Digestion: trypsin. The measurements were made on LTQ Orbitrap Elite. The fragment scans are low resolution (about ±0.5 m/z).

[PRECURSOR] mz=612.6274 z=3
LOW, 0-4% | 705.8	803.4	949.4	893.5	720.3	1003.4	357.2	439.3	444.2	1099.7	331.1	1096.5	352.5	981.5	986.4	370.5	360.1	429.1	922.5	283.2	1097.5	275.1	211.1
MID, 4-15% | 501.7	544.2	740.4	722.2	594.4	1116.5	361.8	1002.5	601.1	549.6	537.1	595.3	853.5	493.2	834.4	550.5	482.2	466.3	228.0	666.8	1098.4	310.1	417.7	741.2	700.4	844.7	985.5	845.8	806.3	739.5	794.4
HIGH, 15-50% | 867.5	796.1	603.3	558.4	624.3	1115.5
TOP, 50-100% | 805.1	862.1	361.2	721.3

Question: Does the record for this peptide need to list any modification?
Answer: Yes, the peptide bears oxidation on M4 and a heavy SILAC label on R15.

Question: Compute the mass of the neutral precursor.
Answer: Result 1834.860 Da; calc: (m/z − 1.00728) × 3.

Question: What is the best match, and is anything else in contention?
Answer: INEM(+15.99)VHFDLPGQEER(+6.02), near certain

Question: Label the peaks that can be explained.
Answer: 310.1 = y2, 357.2 = b3, 361.2 = y6^2+, 417.7 = y7^2+, 439.3 = y3, 444.2 = b7^2+, 466.3 = y8-H2O^2+, 501.7 = b8^2+, 537.1 = y13^3+, 558.4 = b9^2+, 603.3 = b5, 624.3 = y5, 666.8 = y11^2+, 721.3 = y6, 722.2 = y6 13C, 740.4 = b6 or y12^2+, 796.1 = y13-H2O^2+, 805.1 = y13^2+, 834.4 = y7, 862.1 = y14^2+, 949.4 = y8, 1002.5 = b8, 1003.4 = b8 13C, 1096.5 = y9, 1115.5 = b9, 1116.5 = b9 13C

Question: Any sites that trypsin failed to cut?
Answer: Count: 0.

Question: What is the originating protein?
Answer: ATPase family AAA domain-containing protein 3A (ATAD3A, Q9NVI7), residues 467 to 481.

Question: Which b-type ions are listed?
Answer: b3, b5, b7, b8 and b9.